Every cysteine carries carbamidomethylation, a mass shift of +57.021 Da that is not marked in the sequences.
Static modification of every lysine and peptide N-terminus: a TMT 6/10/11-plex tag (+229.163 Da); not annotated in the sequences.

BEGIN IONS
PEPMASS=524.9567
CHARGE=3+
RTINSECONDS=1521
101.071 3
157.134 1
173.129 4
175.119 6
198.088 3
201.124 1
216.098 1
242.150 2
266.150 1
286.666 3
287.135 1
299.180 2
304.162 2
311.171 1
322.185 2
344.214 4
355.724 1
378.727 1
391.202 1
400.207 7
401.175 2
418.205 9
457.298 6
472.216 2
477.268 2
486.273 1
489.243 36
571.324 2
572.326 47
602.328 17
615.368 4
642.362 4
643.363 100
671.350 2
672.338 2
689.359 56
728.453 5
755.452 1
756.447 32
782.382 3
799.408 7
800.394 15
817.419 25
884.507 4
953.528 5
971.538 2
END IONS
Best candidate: NLDALQSLANER
Certainty: 0.99
Elemental formula: C63[13C]4H114N19[15N]O23
Calculated monoisotopic mass: 1571.8470 Da
Error: +0.8 ppm
Protein match: BRO1 domain-containing protein (CHLRE_01g004350v5, A0A2K3E4X9)
Position in protein: 565-576
Organism: Chlamydomonas reinhardtii
Marked peaks:
  101.071 immonium Q
  173.129 internal SL-CO
  175.119 y_1
  198.088 internal QS-H2O
  201.124 internal SL
  216.098 internal QS
  242.150 internal LQ
  287.135 y_2-NH3
  304.162 y_2
  344.214 b_1
  400.207 y_7-H2O++
  401.175 y_3-NH3
  418.205 y_3
  457.298 b_2
  472.216 y_4-NH3
  489.243 y_4
  572.326 b_3
  602.328 y_5
  615.368 a_4
  643.363 b_4
  671.350 y_6-H2O
  672.338 y_6-NH3
  689.359 y_6
  728.453 a_5
  756.447 b_5
  799.408 y_7-H2O
  800.394 y_7-NH3
  817.419 y_7
  884.507 b_6
  953.528 b_7-H2O
  971.538 b_7

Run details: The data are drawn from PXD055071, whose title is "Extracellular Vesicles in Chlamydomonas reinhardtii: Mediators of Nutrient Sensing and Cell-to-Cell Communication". The sample is from Chlamydomonas reinhardtii. The study examines extracellular vesicles released by the green microalga Chlamydomonas reinhardtii at different growth stages and under nitrogen depletion. EV proteomes were compared across logarithmic growth, nitrogen depletion and plateau (stationary) stage cultures, each in triplicate. Cells grown in TAP or nitrogen-free TAP under continuous light at 25 °C; extracellular vesicles isolated from culture medium and proteins analysed by LC-MS/MS on an Orbitrap Fusion. Sample details: material: extracellular vesicles from culture medium. The digesting enzyme was trypsin. Measured on Orbitrap Fusion (HCD).